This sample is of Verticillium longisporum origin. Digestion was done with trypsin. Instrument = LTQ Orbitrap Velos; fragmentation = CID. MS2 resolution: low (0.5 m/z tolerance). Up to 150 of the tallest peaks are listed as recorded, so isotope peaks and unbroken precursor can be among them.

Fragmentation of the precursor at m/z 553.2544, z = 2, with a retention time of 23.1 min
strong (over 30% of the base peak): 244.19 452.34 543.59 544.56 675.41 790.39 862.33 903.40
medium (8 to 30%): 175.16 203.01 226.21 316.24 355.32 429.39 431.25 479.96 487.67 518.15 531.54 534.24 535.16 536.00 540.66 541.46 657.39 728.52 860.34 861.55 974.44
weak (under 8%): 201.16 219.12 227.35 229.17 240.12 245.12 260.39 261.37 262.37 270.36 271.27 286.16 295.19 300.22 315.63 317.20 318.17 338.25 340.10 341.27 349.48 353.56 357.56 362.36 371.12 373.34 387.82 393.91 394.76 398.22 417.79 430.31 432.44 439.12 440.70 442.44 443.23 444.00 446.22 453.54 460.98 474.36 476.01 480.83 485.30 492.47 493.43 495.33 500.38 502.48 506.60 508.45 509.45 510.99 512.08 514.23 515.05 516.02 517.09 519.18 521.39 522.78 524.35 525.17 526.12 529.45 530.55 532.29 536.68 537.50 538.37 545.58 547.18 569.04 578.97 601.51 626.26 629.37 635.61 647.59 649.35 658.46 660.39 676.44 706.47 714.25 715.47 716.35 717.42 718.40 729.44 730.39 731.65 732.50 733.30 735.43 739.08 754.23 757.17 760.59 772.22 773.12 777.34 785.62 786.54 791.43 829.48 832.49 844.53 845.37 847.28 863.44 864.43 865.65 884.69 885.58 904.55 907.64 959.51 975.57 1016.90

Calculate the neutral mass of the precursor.
In daltons, 1104.494, from (m/z − 1.00728) × 2.

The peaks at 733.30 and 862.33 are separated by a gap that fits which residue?
With a residue mass of 129.04, glutamate (E) matches the gap of 129.03.

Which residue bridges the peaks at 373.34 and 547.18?
Delta = 173.84; match: cysteine (C) with propionamide (residue mass 174.05).

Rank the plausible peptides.
MALDQC[+71.0371]EPK (high, 90%)

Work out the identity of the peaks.
903.40 y7 | 790.39 y6 | 452.34 y7²⁺ | 675.41 y5 | 544.56 parent-H2O²⁺ | 244.19 y2 | 862.33 b7 | 974.44 y8 | 203.01 b2 | 431.25 b4 | 316.24 b3 | 487.67 y8²⁺ | 175.16 a2 | 226.21 y2-H2O | 657.39 y5-H2O | 547.18 y4 | 373.34 y3 | 791.43 y6 isotope | 904.55 y7 isotope | 733.30 b6 | 863.44 b7 isotope | 676.44 y5 isotope | 975.57 y8 isotope | 716.35 b6-NH3 | 959.51 b8 | 717.42 b6-NH3 isotope | 432.44 b4 isotope

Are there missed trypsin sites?
The peptide contains none.

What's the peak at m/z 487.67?
Peak at m/z 487.67, assigned y8²⁺: the last 8 residues (ALDQCEPK), charge 2+.